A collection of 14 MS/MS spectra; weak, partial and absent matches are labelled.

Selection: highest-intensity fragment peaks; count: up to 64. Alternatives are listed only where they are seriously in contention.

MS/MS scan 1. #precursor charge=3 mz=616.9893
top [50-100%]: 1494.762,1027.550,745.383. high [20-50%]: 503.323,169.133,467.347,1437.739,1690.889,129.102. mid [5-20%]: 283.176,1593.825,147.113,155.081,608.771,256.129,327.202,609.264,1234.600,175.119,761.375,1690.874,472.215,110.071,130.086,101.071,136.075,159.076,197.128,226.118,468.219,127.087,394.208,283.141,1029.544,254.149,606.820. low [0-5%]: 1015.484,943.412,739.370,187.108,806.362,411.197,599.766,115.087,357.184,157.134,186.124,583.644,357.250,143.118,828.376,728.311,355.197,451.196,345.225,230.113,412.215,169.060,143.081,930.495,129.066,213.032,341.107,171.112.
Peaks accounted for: 175.119 (y1); 345.225 (y3); 745.383 (y7); 930.495 (y9); 1027.550 (y10); 606.820 (y12^2); 1437.739 (y14); 1494.762 (y15); 1593.825 (y16); 1690.889 (y17); 159.076 (b2); 256.129 (b3); 355.197 (b4); 412.215 (b5); 739.370 (y15-17^2); 394.208 (b5-18); 327.202 (a4); 127.087 (GP-28 internal); 143.118 (GL-28 internal); 155.081 (GP internal); 169.133 (PV-28 internal); 171.112 (GL internal); 186.124 (GK internal); 197.128 (PV internal); 226.118 (PQ internal); 254.149 (GPV internal); 283.141 (GPQ internal); 283.176 (PGK internal); 411.197 (PQGQ internal); 101.071 (imm. Q)
First choice: TGPVGPQGQPGKP[+15.9949]GTEGLR (fair)

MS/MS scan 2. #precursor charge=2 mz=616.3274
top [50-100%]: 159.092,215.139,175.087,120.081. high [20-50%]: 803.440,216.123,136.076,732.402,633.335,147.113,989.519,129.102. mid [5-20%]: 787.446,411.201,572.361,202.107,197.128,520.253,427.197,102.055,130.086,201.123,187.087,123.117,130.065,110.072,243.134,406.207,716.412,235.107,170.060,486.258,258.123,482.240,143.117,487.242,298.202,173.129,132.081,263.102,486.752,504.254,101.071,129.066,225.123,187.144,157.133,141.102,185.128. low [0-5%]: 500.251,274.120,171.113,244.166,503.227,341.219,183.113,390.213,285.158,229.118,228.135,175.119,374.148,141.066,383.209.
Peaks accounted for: 147.113 (y1); 406.207 (y3); 520.253 (y4); 633.335 (y5); 732.402 (y6); 803.440 (y7); 989.519 (y8); 243.134 (b2); 500.251 (b4); 129.102 (y1-18); 130.086 (y1-17); 503.227 (y4-17); 486.752 (y8-17^2); 225.123 (b2-18); 411.201 (b3-18); 482.240 (b4-18); 102.055 (a1); 215.139 (a2); 143.117 (AV-28 internal); 171.113 (AV internal); 228.135 (LN internal); 258.123 (WA internal); 285.158 (LNG internal); 374.148 (NGW[+15.9949] internal); 159.092 (imm. W)
First choice: ELWAVLNGW[+15.9949]K (fair)

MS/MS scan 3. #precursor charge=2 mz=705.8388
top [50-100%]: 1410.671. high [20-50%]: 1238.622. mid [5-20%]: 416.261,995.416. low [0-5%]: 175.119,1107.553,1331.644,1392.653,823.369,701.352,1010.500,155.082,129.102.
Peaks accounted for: 175.119 (y1); 416.261 (y4); 701.352 (y7); 1238.622 (y13); 823.369 (b9); 995.416 (b11); 1010.500 (y10-17); 1107.553 (y11-17); 1410.671 (p)
First choice: GDGGPP[+15.9949]GRP[+15.9949]GDAGLR (tentative)

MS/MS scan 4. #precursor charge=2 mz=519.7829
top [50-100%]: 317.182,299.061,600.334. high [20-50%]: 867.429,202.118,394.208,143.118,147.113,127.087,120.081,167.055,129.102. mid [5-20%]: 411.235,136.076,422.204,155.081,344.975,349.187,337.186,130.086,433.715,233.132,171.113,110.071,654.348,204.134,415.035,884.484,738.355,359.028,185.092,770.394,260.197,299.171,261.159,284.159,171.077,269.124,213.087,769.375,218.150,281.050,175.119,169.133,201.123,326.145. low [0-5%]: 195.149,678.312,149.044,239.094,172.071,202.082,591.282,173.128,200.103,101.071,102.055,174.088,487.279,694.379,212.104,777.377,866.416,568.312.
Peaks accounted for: 147.113 (y1); 204.134 (y2); 317.182 (y3); 600.334 (y6); 884.484 (y9); 155.081 (b2); 269.124 (b3); 326.145 (b4); 129.102 (y1-18); 130.086 (y1-17); 299.171 (y3-18); 422.204 (b5-17); 591.282 (b7-18); 127.087 (a2); 284.159 (GLP[+15.9949] internal)
First choice: GPNGLP[+15.9949]GLP[+15.9949]GK (fair)

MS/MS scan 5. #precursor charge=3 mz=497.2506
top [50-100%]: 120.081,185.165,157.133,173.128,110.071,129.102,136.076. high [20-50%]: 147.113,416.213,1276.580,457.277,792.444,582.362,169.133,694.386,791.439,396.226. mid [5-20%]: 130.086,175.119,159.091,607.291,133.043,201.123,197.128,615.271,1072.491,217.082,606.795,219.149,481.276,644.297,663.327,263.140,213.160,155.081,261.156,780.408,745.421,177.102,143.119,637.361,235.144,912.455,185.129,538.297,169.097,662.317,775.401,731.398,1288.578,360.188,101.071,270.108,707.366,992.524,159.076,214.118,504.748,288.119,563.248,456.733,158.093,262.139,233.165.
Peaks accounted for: 147.113 (y1); 262.139 (y2); 416.213 (y4); 563.248 (y5); 662.317 (y6); 775.401 (y7); 912.455 (y8); 456.733 (y8^2); 1072.491 (y9); 1276.580 (y11); 213.160 (b2); 129.102 (y1-18); 130.086 (y1-17); 185.165 (a2); 270.108 (PGD internal); 110.071 (imm. H); 120.081 (imm. F); 133.043 (imm. C(cam))
First choice: VLGFC[+57.0215]HLVM[+15.9949]PGDK picked at isotope +1 (firm)
PTMs: carbamidomethylation on C5 and oxidation on M9 | Taxon: Danio rerio

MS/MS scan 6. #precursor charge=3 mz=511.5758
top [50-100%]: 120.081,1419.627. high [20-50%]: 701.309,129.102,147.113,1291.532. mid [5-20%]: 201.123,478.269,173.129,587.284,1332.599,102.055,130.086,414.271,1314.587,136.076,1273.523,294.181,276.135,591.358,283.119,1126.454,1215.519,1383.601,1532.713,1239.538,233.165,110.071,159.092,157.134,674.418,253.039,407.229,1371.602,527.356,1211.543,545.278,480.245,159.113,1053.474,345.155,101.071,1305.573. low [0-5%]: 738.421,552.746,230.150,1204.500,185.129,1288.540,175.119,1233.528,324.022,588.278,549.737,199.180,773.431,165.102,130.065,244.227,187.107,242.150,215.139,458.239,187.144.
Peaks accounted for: 147.113 (y1); 294.181 (y2); 480.245 (y4); 552.746 (y10^2); 1233.528 (y11); 1332.599 (y12); 1419.627 (y13); 201.123 (b2); 1053.474 (b10); 1239.538 (b12); 129.102 (y1-18); 130.086 (y1-17); 1215.519 (y11-18); 1314.587 (y12-18); 701.309 (y13-18^2); 173.129 (a2); 1211.543 (a12); 1532.713 (p); 157.134 (AL-28 internal); 159.113 (SV-28 internal); 185.129 (AL internal); 187.107 (SV internal); 102.055 (imm. E); 120.081 (imm. F)
First choice: LSVEALSSLDGEFK plus a calcium ion in place of two protons (+37.947 Da), site not determined (good)
Taxon: Danio rerio

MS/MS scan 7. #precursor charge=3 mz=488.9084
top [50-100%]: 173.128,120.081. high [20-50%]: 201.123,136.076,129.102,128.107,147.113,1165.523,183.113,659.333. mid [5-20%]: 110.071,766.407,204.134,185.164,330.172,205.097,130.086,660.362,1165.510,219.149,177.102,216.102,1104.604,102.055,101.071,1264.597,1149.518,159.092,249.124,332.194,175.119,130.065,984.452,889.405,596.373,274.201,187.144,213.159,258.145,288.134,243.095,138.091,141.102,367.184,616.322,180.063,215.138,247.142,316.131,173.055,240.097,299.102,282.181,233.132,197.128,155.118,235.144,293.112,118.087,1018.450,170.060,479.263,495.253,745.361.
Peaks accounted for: nothing assigned
First choice: no peptide assigned

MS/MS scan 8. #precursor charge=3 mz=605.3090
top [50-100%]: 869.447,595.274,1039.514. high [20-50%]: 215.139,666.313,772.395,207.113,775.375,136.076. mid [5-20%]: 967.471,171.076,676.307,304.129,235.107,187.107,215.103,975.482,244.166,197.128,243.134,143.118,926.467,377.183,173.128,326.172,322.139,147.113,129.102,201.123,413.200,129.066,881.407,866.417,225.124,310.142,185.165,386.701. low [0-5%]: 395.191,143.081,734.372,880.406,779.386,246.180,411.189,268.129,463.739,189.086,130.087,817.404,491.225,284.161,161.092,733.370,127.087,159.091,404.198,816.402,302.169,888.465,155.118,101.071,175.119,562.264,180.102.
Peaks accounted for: 147.113 (y1); 244.166 (y2); 404.198 (y3); 491.225 (y4); 562.264 (y5); 676.307 (y6); 775.375 (y7); 888.465 (y8); 975.482 (y9); 129.102 (y1-18); 130.087 (y1-17); 189.086 (a2); 136.076 (imm. Y)
First choice: ESTRKAYSIVNASC[+57.0215]PK picked at isotope +3 (firm)
PTMs: carbamidomethylation on C14 | Taxon: Danio rerio

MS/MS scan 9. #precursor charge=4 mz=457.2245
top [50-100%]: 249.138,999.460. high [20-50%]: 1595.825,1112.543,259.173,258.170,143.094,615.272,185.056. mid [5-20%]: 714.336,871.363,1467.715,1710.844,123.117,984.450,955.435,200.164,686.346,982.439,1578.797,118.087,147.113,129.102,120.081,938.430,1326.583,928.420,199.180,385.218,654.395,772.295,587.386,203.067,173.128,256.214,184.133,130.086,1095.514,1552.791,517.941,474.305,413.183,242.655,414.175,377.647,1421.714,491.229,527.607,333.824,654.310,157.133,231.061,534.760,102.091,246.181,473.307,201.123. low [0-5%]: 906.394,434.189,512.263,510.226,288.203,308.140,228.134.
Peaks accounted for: nothing assigned
First choice: unidentified

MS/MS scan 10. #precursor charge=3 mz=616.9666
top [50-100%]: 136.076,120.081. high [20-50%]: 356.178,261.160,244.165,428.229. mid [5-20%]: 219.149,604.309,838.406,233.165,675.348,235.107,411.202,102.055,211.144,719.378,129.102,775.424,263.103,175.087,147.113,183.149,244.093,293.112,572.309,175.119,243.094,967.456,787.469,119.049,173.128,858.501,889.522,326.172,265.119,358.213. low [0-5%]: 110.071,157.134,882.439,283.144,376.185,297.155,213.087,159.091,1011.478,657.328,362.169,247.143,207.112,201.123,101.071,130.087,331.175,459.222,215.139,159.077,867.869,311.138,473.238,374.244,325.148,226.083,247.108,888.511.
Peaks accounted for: 147.113 (y1); 244.165 (y2); 604.309 (y5); 675.348 (y6); 838.406 (y7); 967.456 (y8); 247.143 (b2); 362.169 (b3); 459.222 (b4); 572.309 (b5); 719.378 (b6); 882.439 (b7); 1011.478 (b8); 129.102 (y1-18); 130.087 (y1-17); 428.229 (y3-18); 657.328 (y6-18); 411.202 (y7-17^2); 219.149 (a2); 159.077 (GT internal); 183.149 (PL-28 internal); 207.112 (YA-28 internal); 211.144 (PL internal); 213.087 (DP internal); 233.165 (LF-28 internal); 235.107 (YA internal); 261.160 (LF internal); 265.119 (YE-28 internal); 283.144 (FY-28 internal); 293.112 (YE internal); 311.138 (FY internal); 326.172 (DPL internal); 358.213 (PLF internal); 473.238 (DPLF internal); 102.055 (imm. E); 120.081 (imm. F); 136.076 (imm. Y); 159.091 (imm. W)
First choice: FVDPLFYEYAGTW[+15.9949]PK (fair)

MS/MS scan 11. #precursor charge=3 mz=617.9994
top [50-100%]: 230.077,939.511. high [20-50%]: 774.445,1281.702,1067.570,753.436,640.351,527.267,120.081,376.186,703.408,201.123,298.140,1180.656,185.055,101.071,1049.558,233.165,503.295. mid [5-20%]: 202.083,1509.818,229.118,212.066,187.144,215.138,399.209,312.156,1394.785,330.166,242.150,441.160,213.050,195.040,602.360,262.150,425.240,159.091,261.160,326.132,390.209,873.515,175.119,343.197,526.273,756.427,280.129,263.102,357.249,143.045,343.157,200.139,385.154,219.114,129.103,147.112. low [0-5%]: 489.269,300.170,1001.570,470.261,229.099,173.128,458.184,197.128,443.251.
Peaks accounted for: 175.119 (y1); 262.150 (y2); 399.209 (y3); 527.267 (y4); 640.351 (y5); 753.436 (y6); 939.511 (y7); 470.261 (y7^2); 1067.570 (y8); 1180.656 (y9); 1281.702 (y10); 1394.785 (y11); 1509.818 (y12); 230.077 (b2); 343.157 (b3); 458.184 (b4); 1049.558 (y8-18); 212.066 (b2-18); 213.050 (b2-17); 326.132 (b3-17); 441.160 (b4-17); 202.083 (a2); 187.144 (IT-28 internal); 197.128 (IT-18 internal); 201.123 (ID-28 internal); 215.138 (IT internal); 229.118 (ID internal); 242.150 (LQ internal); 300.170 (WL internal); 312.156 (DIT-18 internal); 330.166 (DIT internal); 343.197 (TLQ internal); 443.251 (IDIT internal); 101.071 (imm. Q); 159.091 (imm. W)
First choice: DNIDITLQWLIQHSR (good)
PTMs: none | Precursor error: +6.7 ppm | Taxon: Danio rerio

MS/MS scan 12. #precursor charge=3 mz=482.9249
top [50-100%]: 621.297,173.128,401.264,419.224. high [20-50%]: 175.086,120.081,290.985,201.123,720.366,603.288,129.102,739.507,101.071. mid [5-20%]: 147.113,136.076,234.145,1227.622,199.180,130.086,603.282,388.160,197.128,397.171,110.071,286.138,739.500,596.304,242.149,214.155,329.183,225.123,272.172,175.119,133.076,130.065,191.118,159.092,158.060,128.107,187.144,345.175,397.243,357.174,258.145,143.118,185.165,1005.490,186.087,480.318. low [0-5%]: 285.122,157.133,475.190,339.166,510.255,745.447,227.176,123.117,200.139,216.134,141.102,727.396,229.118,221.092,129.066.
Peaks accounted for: 147.113 (y1); 234.145 (y2); 419.224 (y4); 621.297 (y5); 720.366 (y6); 1005.490 (y9); 201.123 (b2); 329.183 (b3); 727.396 (b7); 129.102 (y1-18); 130.086 (y1-17); 216.134 (y2-18); 345.175 (y3-17); 603.288 (y5-18); 596.304 (b6-18); 173.128 (a2); 186.087 (GQ internal); 214.155 (IQ-28 internal); 229.118 (LD internal); 242.149 (IQ internal); 286.138 (LDG internal); 357.174 (QLD internal); 388.160 (W[+15.9949]GQ internal); 475.190 (W[+15.9949]GQS internal); 101.071 (imm. Q); 159.092 (imm. W)
First choice: SIQLDGLVW[+15.9949]GQSK (good)
PTMs: oxidation on W9 | Precursor error: +1.0 ppm | Taxon: Danio rerio

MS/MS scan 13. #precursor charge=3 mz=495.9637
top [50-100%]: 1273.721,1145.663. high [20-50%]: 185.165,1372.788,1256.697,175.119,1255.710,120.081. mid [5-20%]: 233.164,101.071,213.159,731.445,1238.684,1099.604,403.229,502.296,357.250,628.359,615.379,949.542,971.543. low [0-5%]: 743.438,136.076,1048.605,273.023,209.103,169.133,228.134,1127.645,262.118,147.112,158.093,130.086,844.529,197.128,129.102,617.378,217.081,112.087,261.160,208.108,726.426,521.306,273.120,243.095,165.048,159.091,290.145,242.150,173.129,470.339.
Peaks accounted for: nothing assigned
First choice: no reliable match

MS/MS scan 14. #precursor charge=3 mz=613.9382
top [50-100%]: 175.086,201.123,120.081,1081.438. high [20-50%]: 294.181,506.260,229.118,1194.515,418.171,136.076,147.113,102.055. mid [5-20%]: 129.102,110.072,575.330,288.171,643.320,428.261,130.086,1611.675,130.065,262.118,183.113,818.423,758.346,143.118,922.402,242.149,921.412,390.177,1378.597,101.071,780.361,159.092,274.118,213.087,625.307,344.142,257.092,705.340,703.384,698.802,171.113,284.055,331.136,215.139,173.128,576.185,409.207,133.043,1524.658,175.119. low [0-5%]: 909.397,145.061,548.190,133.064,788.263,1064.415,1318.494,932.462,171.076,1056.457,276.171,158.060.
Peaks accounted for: 147.113 (y1); 294.181 (y2); 409.207 (y3); 506.260 (y4); 643.320 (y5); 758.346 (y6); 921.412 (y7); 1081.438 (y8); 1194.515 (y9); 698.802 (y10^2); 1524.658 (y12); 1611.675 (y13); 229.118 (b2); 129.102 (y1-18); 130.086 (y1-17); 276.171 (y2-18); 625.307 (y5-18); 1064.415 (y8-17); 1378.597 (y10-18); 201.123 (a2); 145.061 (SG internal); 213.087 (PD internal); 274.118 (AW[+15.9949] internal); 418.171 (SGAW[+15.9949] internal); 576.185 (C[+57.0215]YDH internal); 102.055 (imm. E); 110.072 (imm. H); 120.081 (imm. F); 133.043 (imm. C(cam)); 136.076 (imm. Y); 159.092 (imm. W)
First choice: VESGAW[+15.9949]IC[+57.0215]YDHPDFK (good)
PTMs: oxidation on W6 and carbamidomethylation on C8 | Precursor error: -0.3 ppm | Taxon: Danio rerio

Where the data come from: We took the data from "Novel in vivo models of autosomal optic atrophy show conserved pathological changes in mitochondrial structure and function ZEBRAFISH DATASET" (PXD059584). The sample was prepared from Danio rerio. The peptides come from proteins digested with trypsin. Analysis was carried out on Q Exactive. Peaks come from MaxQuant's processed lists, in which most multiply charged fragments are given as 1+.